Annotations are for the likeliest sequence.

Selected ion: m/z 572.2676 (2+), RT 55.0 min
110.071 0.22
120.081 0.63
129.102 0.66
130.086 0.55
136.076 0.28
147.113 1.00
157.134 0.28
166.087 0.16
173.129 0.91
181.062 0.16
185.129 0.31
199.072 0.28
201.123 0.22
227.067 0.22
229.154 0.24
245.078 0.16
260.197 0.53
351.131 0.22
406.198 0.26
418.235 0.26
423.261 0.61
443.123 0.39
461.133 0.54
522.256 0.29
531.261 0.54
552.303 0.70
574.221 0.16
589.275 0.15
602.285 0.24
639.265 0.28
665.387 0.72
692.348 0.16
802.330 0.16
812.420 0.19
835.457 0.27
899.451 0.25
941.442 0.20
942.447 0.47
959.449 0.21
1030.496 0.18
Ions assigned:
147.113: y1 +K
260.197: y2 +L
423.261: y3 +Y
552.303: y4 +E
665.387: y5 +L
812.420: y6 +M(+15.99)
899.451: y7 +S
245.078: b2 +ED
129.102: y1-H2O
130.086: y1-NH3
835.457: y7-CH4SO
227.067: b2-H2O
461.133: b4-H2O
574.221: b5-H2O
406.198: LEY internal
136.076: Y immonium
Match: EDSM(+15.99)LEYLK (0.99)
PTMs: oxidation on M4
Protein: Ezrin a (ezra, Q503E6)
Protein's organism: Danio rerio
Neutral mass: 1142.521 Da

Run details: The sample is from Danio rerio. Proteolysis was carried out with trypsin. Setup: Orbitrap Exploris 480, HCD.